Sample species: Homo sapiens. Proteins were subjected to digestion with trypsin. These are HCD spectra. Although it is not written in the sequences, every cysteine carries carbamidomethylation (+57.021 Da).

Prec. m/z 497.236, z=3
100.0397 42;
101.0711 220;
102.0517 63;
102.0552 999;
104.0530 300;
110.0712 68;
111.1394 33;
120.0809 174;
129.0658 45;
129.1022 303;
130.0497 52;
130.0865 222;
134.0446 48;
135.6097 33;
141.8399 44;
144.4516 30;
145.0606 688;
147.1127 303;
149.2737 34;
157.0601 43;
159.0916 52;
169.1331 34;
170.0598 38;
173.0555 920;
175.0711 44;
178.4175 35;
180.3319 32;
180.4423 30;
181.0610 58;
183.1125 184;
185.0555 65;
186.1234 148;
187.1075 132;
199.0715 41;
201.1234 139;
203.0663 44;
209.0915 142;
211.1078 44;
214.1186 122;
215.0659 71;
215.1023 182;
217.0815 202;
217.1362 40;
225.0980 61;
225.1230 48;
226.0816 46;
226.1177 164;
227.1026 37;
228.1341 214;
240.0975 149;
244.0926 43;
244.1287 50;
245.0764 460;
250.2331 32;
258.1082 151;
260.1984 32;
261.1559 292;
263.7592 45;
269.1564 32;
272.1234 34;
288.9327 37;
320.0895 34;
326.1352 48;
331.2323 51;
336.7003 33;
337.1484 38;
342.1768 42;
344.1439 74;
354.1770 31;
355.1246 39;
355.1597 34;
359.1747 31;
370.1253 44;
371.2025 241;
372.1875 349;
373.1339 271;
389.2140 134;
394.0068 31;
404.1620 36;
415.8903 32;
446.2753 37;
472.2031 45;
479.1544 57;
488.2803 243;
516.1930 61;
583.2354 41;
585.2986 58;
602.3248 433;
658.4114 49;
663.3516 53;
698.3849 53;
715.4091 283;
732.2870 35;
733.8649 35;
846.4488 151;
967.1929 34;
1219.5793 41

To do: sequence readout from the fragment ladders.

With m/z 497.236 and charge 3+, the precursor has a neutral mass of 1488.686 Da.

y fragments, read from the C-terminus, starting with one water and one proton (19.018):
y1 147.1127: +128.0949 = K
y2 261.1559: +114.0432 = N
y3 389.2140: +128.0581 = Q
y4 488.2803: +99.0663 = V
y5 602.3248: +114.0445 = N
y6 715.4091: +113.0843 = L/I
y7 846.4488: +131.0397 = M
From the last y ion to the whole peptide (MH+): 643.24 = unidentified residues

b ladder, starting at 1.007 for a proton, read from the N-terminus:
b? 173.0555: +172.0482 = maybe D + G; order not shown
b? 272.1234: +99.0679 = V
b? 516.1930: +244.0696 = maybe D + E, or M(+15.99) + P; order not shown

Joining the ladders at b 516.1930 and y 846.4488: 128.06 = Q

Result: [172.0482]V[244.0696]QMLNVQNK, incomplete where a mass is shown. L is written for L/I.

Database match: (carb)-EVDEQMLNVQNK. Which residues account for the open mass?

(carb)-E weighs 172.048, for the gap of 172.0482.
DE weighs 244.070, for the gap of 244.0696.
Whole peptide: calculated 1488.688 Da, measured 1488.686.

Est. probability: 99%
Peak identities: 101.0711 is imm. Q; 102.0552 is imm. E; 104.0530 is imm. M; 129.1022 is y1-H2O; 130.0865 is y1-NH3; 145.0606 is a1; 147.1127 is y1; 173.0555 is b1; 244.1287 is a2; 261.1559 is y2; 272.1234 is b2; 326.1352 is int VDE-H2O; 342.1768 is int NVQ; 344.1439 is int VDE; 355.1246 is int DEQ-H2O; 359.1747 is int MLN; 371.2025 is y3-H2O; 372.1875 is y3-NH3; 373.1339 is int DEQ; 389.2140 is y3; 472.2031 is int VDEQ; 488.2803 is y4; 516.1930 is b4; 585.2986 is y5-NH3; 602.3248 is y5; 698.3849 is y6-NH3; 715.4091 is y6; 846.4488 is y7